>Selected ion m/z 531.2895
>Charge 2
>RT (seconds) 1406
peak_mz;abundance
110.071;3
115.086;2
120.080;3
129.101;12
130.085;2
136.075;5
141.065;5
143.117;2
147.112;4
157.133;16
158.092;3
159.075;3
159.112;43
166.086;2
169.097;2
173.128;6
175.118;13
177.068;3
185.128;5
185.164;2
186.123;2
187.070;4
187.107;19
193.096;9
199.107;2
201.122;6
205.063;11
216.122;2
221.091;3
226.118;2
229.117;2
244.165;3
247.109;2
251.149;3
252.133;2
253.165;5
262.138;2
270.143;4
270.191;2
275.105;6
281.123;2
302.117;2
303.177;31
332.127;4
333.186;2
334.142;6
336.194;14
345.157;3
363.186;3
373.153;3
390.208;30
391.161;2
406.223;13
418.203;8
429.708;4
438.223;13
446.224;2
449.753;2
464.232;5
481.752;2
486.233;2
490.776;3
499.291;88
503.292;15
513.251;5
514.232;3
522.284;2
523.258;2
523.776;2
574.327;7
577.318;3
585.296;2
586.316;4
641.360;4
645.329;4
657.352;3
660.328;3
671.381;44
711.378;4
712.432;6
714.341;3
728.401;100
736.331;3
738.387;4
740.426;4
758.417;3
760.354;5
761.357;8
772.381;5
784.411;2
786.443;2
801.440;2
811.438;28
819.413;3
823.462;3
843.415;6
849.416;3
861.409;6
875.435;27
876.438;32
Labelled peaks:
- 499.291: parent-64(2+)
- 175.118: y1
- 712.432: a6
- 253.165: b2-17
- 641.360: b5
- 740.426: b6
- 823.462: b7-64
- 158.092: y1-17
- 522.284: parent-18(2+)
- 270.191: b2
Possible sequences: {"IRLEEVM(ox)R": "90%"}
Calculated monoisotopic mass: 1060.5699 Da; Precursor error: -5.1 ppm; Intensity explained: 16%; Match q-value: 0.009; From protein: Imidazolonepropionase (hutI, A5FB49); Protein positions: 131-138; Neutral mass: 1060.564 Da
Probably mixed in: ALGNQLTTDK, charge 2, m/z 530.78; its peaks: y1 147.112, b2 185.128, y2 262.138, y3 363.186, y4 464.232, y5 577.318, y8 876.438

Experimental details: The sample was obtained from Flavobacterium johnsoniae UW101. Sample details: strain: UW101; material: soluble fraction; extract: SDS-PAGE gel bands, trypsin digest. The enzyme used for digestion was trypsin. MS used: Orbitrap Fusion Lumos.